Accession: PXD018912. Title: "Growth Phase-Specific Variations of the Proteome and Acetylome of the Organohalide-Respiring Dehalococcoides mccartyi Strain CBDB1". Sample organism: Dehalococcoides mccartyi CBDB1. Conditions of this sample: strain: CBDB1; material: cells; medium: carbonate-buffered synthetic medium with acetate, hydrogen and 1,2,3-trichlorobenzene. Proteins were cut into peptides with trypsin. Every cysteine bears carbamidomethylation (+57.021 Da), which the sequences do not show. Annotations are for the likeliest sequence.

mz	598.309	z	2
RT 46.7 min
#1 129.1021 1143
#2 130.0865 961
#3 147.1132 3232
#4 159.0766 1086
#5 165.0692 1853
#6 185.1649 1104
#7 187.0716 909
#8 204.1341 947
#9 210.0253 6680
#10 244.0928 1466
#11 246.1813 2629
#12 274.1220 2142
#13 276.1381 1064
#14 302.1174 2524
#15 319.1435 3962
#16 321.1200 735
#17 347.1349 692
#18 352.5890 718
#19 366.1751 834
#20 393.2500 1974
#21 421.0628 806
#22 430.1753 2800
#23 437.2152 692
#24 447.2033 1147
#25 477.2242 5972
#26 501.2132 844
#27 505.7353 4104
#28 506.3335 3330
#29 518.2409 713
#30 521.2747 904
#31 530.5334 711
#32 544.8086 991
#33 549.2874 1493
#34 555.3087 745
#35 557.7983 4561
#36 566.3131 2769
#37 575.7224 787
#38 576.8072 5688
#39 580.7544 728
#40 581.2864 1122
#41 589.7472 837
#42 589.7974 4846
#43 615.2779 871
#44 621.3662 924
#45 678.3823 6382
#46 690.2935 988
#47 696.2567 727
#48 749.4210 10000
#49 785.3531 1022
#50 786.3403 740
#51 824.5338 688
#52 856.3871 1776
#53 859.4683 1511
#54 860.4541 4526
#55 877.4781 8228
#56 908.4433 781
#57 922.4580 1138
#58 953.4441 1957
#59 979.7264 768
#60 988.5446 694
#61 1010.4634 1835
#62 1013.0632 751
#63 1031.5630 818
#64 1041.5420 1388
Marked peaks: 129.1021 -> y1-H2O, 130.0865 -> y1-NH3, 147.1132 -> y1, 244.0928 -> AGD internal, 246.1813 -> y2, 302.1174 -> b2-NH3, 319.1435 -> b2, 393.2500 -> y3, 430.1753 -> b3-NH3, 447.2033 -> b3, 501.2132 -> b4-NH3, 506.3335 -> y4, 518.2409 -> b4, 566.3131 -> p-CH4SO^2, 589.7974 -> p-NH3^2, 621.3662 -> y5, 678.3823 -> y6, 690.2935 -> b6, 749.4210 -> y7, 786.3403 -> b7-NH3, 859.4683 -> y8-H2O, 860.4541 -> y8-NH3, 877.4781 -> y8, 1031.5630 -> y9-NH3
Ranking:
1. M[+15.9949]K[+43.0058]QAGDLFVK - moderate, 75%
2. [+43.0058]-M[+15.9949]KQAGDLFVK - very weak, 15%
The doubt is over which residue is modified.
Protein: Uncharacterized protein (cbdbA410, A0A916NUC1) | Position in protein: 106-115 | Observed mass: 1194.603 Da